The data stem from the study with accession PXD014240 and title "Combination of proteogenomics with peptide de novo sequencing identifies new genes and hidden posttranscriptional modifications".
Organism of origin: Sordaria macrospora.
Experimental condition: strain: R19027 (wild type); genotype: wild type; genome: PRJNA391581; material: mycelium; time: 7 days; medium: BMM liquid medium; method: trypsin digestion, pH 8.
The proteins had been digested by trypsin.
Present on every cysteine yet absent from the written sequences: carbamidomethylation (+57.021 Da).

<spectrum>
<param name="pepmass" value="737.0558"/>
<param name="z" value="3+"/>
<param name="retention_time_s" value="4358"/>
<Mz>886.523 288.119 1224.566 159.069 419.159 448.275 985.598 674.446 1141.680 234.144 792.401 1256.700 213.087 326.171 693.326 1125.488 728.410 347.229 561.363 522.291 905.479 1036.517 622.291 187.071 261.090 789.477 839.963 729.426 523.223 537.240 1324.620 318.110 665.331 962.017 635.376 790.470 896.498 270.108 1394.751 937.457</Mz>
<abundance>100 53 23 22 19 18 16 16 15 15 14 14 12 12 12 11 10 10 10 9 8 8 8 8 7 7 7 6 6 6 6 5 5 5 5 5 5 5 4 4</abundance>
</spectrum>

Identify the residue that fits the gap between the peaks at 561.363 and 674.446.
The gap comes to 113.083. The residue that fits is leucine or isoleucine (L/I), residue mass 113.084.

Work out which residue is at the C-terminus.
The residue is lysine (K).

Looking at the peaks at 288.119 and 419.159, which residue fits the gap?
gap=131.040; residue=methionine (M); residue mass=131.040

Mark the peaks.
187.071 internal GE, 213.087 internal PD, 234.144 y2, 261.090 internal EM, 270.108 b3-H2O, 288.119 b3, 318.110 internal GEM, 326.171 internal PDI, 347.229 y3, 419.159 b4, 448.275 y4, 561.363 y5, 674.446 y6, 789.477 y7, 886.523 y8, 985.598 y9, 1125.488 b11, 1141.680 y11, 1224.566 b12, 1256.700 y12

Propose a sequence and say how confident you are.
  TGEMIAVNHDGVVPDILTLSK (very strong, 99%)

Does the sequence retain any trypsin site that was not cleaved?
Zero missed sites.

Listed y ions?
y2, y3, y4, y5, y6, y7, y8, y9, y11 and y12.